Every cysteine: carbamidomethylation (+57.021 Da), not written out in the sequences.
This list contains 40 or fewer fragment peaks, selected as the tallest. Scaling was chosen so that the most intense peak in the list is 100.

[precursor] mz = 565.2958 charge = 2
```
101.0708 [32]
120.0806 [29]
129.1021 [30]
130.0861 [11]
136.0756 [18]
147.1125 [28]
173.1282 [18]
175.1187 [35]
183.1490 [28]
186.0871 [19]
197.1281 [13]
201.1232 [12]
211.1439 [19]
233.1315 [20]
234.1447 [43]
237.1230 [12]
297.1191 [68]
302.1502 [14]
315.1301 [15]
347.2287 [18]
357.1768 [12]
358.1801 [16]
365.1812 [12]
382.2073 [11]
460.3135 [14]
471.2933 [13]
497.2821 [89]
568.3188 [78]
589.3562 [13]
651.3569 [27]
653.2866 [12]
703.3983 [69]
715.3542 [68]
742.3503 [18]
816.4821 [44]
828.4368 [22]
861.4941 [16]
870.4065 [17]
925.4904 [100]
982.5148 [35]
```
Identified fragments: 925.4904 y8; 497.2821 y4; 568.3188 y5; 715.3542 y6; 982.5148 y9; 175.1187 y1; 101.0708 imm Q; 120.0806 imm F; 183.1490 internal-PL-CO; 651.3569 y6-CH4SO; 828.4368 y7; 211.1439 internal-PL; 358.1801 y6 2+; 861.4941 y8-CH4SO; 302.1502 b3
Sequence: FGPLM[Oxidation]APPQR
Chance of being right: 99%
PTMs: oxidation on M5
Molecular formula: C51H80N14O13S
Precursor mass error: +1.8 ppm
Bond coverage: 7 of 9
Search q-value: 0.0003

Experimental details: Organism(s): Nicotiana benthamiana. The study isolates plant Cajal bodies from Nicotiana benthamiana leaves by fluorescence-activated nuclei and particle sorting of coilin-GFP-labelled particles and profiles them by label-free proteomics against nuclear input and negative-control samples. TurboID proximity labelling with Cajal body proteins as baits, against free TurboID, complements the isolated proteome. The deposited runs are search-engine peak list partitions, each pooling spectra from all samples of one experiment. Sample conditions: material: leaf nuclear fractions and isolated Cajal bodies; extract: fluorescence-activated sorted nuclei and particles, crosslink reversed; method: label-free, Orbitrap Exploris 480, top20 HCD; pooled peak list. Enzyme used for proteolysis: trypsin. Fragment peaks have been charge-reduced to 1+ wherever their charge could be determined.